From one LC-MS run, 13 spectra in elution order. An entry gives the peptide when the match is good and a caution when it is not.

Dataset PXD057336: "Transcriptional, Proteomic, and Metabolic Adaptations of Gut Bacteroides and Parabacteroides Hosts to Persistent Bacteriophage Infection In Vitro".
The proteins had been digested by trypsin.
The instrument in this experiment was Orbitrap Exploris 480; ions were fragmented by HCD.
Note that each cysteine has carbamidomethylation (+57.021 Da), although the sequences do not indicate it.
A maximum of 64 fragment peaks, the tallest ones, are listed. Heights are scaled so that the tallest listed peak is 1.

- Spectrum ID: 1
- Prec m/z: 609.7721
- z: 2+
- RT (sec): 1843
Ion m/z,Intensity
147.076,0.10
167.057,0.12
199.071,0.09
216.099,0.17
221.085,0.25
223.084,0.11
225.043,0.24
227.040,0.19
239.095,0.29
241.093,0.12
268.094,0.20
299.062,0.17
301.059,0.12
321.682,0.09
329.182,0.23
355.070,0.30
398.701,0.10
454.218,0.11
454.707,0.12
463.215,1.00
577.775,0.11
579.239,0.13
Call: no reliable match

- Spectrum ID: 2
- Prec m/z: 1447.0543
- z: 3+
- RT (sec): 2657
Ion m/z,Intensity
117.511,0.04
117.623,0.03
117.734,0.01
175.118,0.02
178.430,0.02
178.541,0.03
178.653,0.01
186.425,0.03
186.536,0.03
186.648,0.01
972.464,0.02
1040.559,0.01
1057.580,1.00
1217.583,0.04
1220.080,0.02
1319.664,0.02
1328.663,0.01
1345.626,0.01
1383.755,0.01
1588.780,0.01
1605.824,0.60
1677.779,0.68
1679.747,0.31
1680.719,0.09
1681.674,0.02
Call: unassigned

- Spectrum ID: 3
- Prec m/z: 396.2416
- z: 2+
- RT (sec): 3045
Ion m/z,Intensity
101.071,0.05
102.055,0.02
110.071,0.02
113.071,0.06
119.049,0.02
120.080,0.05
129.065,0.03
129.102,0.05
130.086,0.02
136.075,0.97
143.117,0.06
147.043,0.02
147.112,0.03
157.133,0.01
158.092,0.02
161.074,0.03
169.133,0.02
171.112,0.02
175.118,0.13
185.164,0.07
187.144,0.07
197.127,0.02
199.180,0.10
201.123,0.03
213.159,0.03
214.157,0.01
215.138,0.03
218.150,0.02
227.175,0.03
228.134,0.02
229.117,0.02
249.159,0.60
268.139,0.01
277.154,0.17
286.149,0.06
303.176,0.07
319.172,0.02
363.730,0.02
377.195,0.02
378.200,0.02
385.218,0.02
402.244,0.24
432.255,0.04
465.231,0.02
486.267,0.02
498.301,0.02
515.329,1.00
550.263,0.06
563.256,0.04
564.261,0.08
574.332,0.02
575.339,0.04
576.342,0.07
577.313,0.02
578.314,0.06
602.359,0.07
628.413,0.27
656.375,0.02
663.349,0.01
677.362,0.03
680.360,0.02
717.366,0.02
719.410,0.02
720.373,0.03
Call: YILAVGR
Estimated confidence: 65%
Not ruled out: other - 35%
Ions assigned:
136.075,imm. Y
143.117,int. AV-CO
158.092,y1-NH3
171.112,int. AV
175.118,y1
199.180,int. IL-CO
227.175,int. IL
228.134,int. AVG
249.159,a2
277.154,b2
385.218,y4-NH3
402.244,y4
498.301,y5-NH3
515.329,y5
628.413,y6

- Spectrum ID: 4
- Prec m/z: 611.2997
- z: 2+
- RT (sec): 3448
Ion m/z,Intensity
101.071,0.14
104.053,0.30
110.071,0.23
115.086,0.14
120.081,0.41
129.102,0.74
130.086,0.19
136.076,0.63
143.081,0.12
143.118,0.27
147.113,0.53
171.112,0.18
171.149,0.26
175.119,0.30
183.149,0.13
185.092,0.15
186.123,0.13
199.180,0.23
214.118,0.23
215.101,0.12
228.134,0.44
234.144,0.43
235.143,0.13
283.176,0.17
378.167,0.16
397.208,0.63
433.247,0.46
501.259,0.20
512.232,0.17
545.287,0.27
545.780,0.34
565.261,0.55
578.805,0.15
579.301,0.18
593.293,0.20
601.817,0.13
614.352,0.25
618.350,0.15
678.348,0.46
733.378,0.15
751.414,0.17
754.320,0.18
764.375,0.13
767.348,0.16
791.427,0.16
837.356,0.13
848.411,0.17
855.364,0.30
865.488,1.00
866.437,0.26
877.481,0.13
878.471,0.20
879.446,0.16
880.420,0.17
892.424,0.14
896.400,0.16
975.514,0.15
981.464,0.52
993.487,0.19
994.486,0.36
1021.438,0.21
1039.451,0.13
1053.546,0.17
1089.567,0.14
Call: no confident match
Seems to contain ions of: VVEHECTPSILGM[+15.9949]VDK [z=3] - y1 147.113, y5 565.261, y6 678.348, b6 754.320, b7 855.364, y9 975.514, b9 1039.451

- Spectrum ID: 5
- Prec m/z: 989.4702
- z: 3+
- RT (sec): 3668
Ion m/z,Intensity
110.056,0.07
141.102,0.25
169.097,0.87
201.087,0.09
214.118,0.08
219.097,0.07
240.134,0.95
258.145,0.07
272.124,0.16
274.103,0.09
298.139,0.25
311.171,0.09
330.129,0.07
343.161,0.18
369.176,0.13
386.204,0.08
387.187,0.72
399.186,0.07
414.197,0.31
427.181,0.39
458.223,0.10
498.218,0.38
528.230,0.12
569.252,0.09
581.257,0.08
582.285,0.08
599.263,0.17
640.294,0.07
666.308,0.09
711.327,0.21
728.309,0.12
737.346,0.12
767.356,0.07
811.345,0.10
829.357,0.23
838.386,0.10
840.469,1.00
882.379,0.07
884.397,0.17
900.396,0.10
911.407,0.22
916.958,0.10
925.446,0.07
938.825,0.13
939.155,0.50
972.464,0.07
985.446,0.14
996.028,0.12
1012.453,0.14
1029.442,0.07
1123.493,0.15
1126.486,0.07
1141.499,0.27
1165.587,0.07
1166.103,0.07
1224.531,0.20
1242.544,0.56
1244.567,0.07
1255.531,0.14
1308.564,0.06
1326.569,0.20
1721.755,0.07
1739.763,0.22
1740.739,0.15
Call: no reliable match

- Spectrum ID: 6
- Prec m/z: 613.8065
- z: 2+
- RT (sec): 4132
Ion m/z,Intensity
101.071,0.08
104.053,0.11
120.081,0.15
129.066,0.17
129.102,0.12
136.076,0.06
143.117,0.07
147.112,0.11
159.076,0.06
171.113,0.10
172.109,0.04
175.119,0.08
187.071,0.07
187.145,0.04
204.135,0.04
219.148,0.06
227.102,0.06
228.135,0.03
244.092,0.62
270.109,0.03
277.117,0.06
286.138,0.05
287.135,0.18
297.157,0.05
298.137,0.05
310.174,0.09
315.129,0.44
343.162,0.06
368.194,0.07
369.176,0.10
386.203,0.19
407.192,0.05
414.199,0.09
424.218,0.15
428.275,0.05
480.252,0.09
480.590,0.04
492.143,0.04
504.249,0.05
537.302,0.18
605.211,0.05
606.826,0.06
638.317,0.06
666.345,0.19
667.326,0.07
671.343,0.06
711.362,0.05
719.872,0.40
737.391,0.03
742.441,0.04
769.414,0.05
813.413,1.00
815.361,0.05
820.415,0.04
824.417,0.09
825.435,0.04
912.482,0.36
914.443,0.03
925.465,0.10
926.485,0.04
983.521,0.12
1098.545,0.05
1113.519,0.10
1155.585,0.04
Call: AGDAVFELNYK
Estimated confidence: 99%
Not ruled out: nothing close
Calculated mass: 1225.5979 Da
Ions assigned:
101.071,a2
120.081,imm. F
129.066,b2
129.102,y1-H2O
136.076,imm. Y
143.117,int. AV-CO
147.112,y1
159.076,int. DA-CO
171.113,int. AV
187.071,int. DA
228.135,int. LN
244.092,b3
277.117,int. FE
286.138,int. DAV
287.135,a4
310.174,y2
315.129,b4
343.162,int. GDAV
386.203,a5
407.192,y3-NH3
414.199,b5
424.218,y3
537.302,y4
666.345,y5
813.413,y6
912.482,y7
983.521,y8
1098.545,y9

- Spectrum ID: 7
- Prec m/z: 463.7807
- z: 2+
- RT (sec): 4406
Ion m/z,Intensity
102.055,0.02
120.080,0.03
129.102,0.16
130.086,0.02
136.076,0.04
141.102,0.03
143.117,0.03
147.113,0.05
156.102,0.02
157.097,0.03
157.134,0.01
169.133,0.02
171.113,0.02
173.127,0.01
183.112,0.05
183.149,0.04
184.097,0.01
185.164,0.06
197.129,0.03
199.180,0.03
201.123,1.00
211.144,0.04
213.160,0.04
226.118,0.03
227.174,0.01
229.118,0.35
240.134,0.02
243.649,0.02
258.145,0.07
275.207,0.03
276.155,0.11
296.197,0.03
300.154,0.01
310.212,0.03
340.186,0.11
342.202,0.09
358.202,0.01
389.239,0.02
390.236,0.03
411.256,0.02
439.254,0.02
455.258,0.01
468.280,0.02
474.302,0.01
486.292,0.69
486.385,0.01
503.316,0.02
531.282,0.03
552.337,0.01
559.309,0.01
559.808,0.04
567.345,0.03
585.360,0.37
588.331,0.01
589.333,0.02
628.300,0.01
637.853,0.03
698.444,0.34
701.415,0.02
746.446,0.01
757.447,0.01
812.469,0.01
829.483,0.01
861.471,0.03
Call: DLIVPIEK
Estimated confidence: 95%
Not ruled out: nothing close
Calculated mass: 925.5484 Da
Ions assigned:
102.055,imm. E
129.102,y1-H2O
130.086,y1-NH3
147.113,y1
169.133,int. VP-CO
183.149,int. PI-CO
185.164,int. IV-CO
197.129,int. VP
199.180,int. LI-CO
201.123,a2
211.144,int. PI
213.160,int. IV
227.174,int. LI
229.118,b2
243.649,y4²⁺
258.145,y2-H2O
276.155,y2
310.212,int. IVP
340.186,int. PIE
342.202,b3
389.239,y3
439.254,int. VPIE
468.280,y4-H2O
486.292,y4
567.345,y5-H2O
585.360,y5
698.444,y6

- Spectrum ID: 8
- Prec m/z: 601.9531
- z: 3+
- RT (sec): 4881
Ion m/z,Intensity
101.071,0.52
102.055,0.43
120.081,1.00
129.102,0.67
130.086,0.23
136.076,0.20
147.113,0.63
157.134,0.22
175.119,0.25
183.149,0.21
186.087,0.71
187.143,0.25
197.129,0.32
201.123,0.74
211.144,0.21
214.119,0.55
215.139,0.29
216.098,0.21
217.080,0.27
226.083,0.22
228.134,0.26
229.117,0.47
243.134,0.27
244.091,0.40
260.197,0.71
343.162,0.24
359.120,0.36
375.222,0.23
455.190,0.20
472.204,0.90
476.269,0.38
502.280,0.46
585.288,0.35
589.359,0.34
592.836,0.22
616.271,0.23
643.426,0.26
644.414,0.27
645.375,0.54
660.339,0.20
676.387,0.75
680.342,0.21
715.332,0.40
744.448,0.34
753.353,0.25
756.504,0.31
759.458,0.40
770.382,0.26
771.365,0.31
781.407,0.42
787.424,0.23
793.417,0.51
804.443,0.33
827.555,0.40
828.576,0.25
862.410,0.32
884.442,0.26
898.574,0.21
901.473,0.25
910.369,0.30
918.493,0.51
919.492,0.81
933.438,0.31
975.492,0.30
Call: unidentified
Seems to contain ions of: IDNEIGQINQSLTDLK [z=3] - y1 147.113, b2 229.117, y2 260.197, b3 343.162, y3 375.222, b4 472.204, y4 476.269, b5 585.288, y5 589.359, y6 676.387, y7 804.443, y8 918.493

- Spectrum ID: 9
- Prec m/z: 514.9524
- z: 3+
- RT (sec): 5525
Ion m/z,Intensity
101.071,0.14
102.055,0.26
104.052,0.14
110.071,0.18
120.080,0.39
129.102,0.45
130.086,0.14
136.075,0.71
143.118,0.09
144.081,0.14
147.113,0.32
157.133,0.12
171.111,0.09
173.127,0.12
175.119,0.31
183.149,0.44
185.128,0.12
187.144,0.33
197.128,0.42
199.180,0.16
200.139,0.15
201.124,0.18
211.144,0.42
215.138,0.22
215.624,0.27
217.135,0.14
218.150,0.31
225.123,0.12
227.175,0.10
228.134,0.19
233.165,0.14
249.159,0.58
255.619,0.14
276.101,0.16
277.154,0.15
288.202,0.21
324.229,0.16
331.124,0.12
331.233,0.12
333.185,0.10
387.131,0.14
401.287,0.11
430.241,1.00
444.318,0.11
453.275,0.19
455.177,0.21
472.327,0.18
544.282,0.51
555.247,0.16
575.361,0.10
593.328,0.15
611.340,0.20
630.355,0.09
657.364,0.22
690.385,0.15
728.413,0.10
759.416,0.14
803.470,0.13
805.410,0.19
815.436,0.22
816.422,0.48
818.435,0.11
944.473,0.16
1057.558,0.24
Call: no confident match
Seems to contain ions of: YLPIIESALNPSAR [z=3] - y1 175.119, b2 277.154, y3 333.185, y4 430.241, y5 544.282, y6 657.364, y8 815.436, y10 1057.558

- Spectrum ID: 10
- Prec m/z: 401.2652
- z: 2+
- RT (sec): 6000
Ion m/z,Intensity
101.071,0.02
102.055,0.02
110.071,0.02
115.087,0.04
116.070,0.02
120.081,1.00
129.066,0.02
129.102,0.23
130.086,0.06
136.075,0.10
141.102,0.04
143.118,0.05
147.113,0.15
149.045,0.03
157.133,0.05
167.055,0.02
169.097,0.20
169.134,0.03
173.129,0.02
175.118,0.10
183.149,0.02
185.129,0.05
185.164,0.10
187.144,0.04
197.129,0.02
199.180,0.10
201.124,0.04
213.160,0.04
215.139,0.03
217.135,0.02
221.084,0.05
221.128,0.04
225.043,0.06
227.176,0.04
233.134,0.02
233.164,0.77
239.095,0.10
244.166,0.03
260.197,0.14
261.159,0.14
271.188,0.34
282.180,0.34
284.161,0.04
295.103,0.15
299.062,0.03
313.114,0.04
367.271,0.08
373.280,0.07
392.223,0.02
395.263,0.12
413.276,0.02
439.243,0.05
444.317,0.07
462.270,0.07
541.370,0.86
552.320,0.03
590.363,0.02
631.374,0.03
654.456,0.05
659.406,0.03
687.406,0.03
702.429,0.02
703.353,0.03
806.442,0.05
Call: FLPAILK
Estimated confidence: 95%
Not ruled out: nothing close
Calculated mass: 800.5160 Da
Ions assigned:
120.081,imm. F
129.102,y1-H2O
130.086,y1-NH3
141.102,int. PA-CO
147.113,y1
157.133,int. AI-CO
169.097,int. PA
185.129,int. AI
199.180,int. IL-CO
227.176,int. IL
233.164,a2
260.197,y2
261.159,b2
271.188,y5²⁺
282.180,int. LPA
373.280,y3
395.263,int. LPAI
444.317,y4
541.370,y5
654.456,y6

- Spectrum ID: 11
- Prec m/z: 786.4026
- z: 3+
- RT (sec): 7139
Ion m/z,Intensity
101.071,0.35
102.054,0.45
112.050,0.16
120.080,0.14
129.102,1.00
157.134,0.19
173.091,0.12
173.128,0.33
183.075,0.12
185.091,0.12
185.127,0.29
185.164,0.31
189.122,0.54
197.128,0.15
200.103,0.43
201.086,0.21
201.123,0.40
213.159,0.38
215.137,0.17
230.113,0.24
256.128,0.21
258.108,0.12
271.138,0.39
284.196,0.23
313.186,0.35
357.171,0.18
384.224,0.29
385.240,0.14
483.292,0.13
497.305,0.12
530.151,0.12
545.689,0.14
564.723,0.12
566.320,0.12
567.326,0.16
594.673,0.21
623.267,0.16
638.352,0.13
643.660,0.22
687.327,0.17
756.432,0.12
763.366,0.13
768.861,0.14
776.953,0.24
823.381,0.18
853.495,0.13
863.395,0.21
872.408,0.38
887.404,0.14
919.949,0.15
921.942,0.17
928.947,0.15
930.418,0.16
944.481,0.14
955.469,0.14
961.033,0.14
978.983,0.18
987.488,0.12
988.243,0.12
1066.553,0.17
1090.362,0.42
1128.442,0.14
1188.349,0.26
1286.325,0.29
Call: not identified

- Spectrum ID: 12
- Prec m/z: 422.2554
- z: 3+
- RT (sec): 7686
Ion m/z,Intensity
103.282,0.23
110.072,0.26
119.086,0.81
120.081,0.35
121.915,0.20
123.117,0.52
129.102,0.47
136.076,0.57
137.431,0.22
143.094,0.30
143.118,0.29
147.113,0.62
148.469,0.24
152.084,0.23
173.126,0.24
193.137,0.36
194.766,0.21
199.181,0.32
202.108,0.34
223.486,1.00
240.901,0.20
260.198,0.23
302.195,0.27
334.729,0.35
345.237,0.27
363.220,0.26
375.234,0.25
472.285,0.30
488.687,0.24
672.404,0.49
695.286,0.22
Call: unassigned

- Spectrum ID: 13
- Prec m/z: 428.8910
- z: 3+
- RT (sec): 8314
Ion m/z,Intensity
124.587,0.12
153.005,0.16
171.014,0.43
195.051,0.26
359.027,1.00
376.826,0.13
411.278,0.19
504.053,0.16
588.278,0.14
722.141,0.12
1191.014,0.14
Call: RTASDGKSYATK
Estimated confidence: 50%
Not ruled out: other - 50%
Ions assigned:
588.278,b6